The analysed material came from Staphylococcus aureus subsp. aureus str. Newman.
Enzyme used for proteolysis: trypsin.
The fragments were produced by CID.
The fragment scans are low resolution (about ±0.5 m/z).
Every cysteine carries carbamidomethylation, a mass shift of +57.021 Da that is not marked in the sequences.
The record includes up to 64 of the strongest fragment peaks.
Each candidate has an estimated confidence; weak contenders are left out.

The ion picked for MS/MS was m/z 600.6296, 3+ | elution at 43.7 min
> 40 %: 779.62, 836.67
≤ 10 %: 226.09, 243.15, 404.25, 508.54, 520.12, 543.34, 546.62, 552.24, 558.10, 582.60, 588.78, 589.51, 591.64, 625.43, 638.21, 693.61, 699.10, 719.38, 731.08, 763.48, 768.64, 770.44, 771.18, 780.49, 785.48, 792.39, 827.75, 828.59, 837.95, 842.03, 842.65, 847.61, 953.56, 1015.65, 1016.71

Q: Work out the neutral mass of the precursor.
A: That works out to 1798.867 Da: (m/z − 1.00728) × 3.

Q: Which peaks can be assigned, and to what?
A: 404.25 -> y4, 719.38 -> y6 +WE, 1015.65 -> y9 +PAK, 508.54 -> y9^2, 731.08 -> y13^2, 779.62 -> y14^2 +P, 520.12 -> y14^3, 836.67 -> y15^2 +N, 558.10 -> y15^3, 625.43 -> b6, 785.48 -> b7 +C, 953.56 -> b9 +PA, 763.48 -> b13^2, 1016.71 -> y9 isotope

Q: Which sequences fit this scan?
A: KNPGEVCPAKWEEGAK 99%

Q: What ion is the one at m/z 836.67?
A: m/z 836.67 is due to y15^2, that is, the last 15 residues (NPGEVCPAKWEEGAK), charge 2+.

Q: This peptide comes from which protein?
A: Alkyl hydroperoxide reductase C (ahpC, P0A0B5), residues 162 to 177.

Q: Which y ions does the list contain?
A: y4, y6, y9, y13, y14 and y15.

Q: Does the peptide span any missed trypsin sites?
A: 2, located after K1 and K10.